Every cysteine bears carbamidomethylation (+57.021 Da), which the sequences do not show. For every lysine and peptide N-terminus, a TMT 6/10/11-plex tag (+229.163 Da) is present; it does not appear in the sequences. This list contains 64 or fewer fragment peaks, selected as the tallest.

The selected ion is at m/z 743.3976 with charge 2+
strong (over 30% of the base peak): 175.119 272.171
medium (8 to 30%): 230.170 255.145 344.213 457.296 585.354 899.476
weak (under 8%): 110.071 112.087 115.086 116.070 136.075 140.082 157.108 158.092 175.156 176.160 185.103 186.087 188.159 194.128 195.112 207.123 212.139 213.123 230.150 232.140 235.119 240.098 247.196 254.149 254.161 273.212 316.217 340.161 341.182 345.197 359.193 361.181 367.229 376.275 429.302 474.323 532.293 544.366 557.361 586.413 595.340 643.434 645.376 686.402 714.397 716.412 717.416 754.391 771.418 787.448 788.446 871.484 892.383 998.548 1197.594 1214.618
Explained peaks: 175.119 -> y1 +R, 272.171 -> y2 +P, 344.213 -> b1 +N, 457.296 -> b2 +L, 585.354 -> b3 +Q, 714.397 -> b4 +E, 771.418 -> b5 +G, 899.476 -> b6 +Q, 998.548 -> b7 +V, 1214.618 -> b9 +TD, 157.108 -> y1-H2O, 158.092 -> y1-NH3, 254.161 -> y2-H2O, 255.145 -> y2-NH3, 754.391 -> b5-NH3, 1197.594 -> b9-NH3, 316.217 -> a1, 429.302 -> a2, 557.361 -> a3, 686.402 -> a4, 871.484 -> a6, 186.087 -> int(GQ), 112.087 -> R-NH3 immonium, 230.170 -> whole tag
First choice: NLQEGQVTDPR (0.99)
Chemical formula: C59[13C]4H105N18[15N]O22
Monoisotopic mass: 1484.7786 Da
Explained intensity: 75%
Backbone bonds with an ion: 9 of 10
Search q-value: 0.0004
Source protein: CCR4-NOT transcription complex subunit 9 (CNOT9, Q92600)
Protein positions: 282-292
Taxon: Homo sapiens
Measured neutral mass: 1484.781 Da
Likely co-fragmented peptide: STNIAAAASEPHS (2+, m/z 742.88): 340.161 -> y3, 532.293 -> b3, 645.376 -> b4, 716.412 -> b5, 787.448 -> b6

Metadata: The sample under study is from Homo sapiens. Recorded for this sample: strain: KKU-213; material: biliary tract cancer cells; extract: whole proteome. Enzymatic digestion was performed using trypsin. Data acquired on Q Exactive.